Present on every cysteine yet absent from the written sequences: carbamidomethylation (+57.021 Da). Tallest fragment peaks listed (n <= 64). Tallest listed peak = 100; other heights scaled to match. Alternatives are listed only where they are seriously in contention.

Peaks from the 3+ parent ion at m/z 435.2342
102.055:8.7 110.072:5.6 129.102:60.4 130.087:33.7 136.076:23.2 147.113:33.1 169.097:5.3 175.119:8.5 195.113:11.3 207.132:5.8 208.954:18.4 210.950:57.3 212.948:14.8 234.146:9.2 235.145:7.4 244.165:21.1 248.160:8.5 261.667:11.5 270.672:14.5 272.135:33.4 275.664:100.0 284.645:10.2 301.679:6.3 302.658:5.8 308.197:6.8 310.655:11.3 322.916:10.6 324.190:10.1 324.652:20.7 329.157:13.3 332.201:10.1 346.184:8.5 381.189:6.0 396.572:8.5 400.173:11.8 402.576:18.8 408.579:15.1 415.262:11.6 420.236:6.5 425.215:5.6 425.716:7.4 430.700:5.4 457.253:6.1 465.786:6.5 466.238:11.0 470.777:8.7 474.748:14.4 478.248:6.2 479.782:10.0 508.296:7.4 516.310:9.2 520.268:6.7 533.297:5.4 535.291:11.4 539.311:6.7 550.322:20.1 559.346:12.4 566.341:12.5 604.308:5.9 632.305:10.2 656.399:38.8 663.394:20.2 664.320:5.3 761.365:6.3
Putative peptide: unidentified
Neutral mass: 1302.681 Da

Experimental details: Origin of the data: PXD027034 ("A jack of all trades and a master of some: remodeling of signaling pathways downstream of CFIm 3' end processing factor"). Taxonomy: Homo sapiens. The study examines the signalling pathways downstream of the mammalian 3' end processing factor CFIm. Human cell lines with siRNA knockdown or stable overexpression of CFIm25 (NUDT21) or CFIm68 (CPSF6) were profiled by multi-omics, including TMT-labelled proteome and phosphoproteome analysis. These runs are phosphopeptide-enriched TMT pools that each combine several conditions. The sample: material: cultured cells (cell line). What were the spectra measured on? Q Exactive HF.